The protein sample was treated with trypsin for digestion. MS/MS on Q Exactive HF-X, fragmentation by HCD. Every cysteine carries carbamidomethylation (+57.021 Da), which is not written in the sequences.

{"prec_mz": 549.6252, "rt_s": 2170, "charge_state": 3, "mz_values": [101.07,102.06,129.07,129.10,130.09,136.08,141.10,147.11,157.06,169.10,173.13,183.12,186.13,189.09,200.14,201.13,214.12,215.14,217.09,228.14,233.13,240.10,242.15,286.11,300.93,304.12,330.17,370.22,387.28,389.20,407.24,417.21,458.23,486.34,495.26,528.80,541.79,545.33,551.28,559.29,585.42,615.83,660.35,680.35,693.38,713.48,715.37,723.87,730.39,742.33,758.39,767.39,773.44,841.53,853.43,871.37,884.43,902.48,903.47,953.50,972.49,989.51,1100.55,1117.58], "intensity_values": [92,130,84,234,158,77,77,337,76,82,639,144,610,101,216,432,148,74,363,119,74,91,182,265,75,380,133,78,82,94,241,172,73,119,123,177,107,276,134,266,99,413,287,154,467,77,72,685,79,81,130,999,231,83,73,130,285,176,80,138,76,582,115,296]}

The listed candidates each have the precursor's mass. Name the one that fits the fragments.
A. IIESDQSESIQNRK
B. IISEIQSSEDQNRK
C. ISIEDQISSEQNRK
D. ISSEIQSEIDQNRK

Best fit: D
Count the b and y ions that match: 2 for A, 3 for B, 4 for C and 14 for D.

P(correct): 99%
Ion assignments:
| m/z | ion |
|---|---|
| 101.07 | imm. Q |
| 102.06 | imm. E |
| 129.10 | y(1)-H2O |
| 130.09 | y(1)-NH3 |
| 147.11 | y(1) |
| 173.13 | a(2) |
| 183.12 | b(2)-H2O |
| 189.09 | internal-SE-CO |
| 201.13 | b(2) |
| 217.09 | internal-SE |
| 242.15 | internal-IQ |
| 286.11 | internal-SSE-H2O |
| 304.12 | internal-SSE |
| 330.17 | internal-SEI |
| 417.21 | b(4) |
| 458.23 | internal-SEIQ |
| 495.26 | y(8)²⁺ |
| 559.29 | y(9)²⁺ |
| 615.83 | y(10)²⁺ |
| 660.35 | y(5) |
| 680.35 | y(11)²⁺ |
| 715.37 | y(12)-NH3²⁺ |
| 723.87 | y(12)²⁺ |
| 758.39 | y(13)-H2O²⁺ |
| 767.39 | y(13)²⁺ |
| 773.44 | y(6) |
| 902.48 | y(7) |
| 972.49 | y(8)-NH3 |
| 989.51 | y(8) |
| 1100.55 | y(9)-NH3 |
| 1117.58 | y(9) |